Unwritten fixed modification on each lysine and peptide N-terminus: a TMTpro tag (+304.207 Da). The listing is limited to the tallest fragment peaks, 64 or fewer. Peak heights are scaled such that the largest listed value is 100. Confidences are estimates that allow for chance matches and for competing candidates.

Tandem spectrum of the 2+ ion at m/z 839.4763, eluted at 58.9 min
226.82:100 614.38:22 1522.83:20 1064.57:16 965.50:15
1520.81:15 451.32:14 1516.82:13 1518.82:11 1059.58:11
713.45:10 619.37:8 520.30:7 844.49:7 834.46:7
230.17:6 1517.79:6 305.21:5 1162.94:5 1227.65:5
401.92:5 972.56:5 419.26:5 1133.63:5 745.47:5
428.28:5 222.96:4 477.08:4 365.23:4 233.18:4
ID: NTVSQMVYK
Assignment confidence: 99%
Mods: only the fixed ones
Theoretical neutral mass: 1676.9417 Da
Mass error: -2.2 ppm
Explained intensity: 38%
Measured neutral mass: 1676.938 Da
Assigned peaks:
| m/z | ion |
|---|---|
| 305.21 | whole tag |
| 419.26 | b1 |
| 451.32 | y1 |
| 520.30 | b2 |
| 614.38 | y2 |
| 619.37 | b3 |
| 713.45 | y3 |
| 834.46 | b5 |
| 844.49 | y4 |
| 965.50 | b6 |
| 1059.58 | y6 |
| 1064.57 | b7 |
| 1227.65 | b8 |

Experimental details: Protein cleavage by trypsin. Spectra were acquired on Orbitrap Fusion Lumos.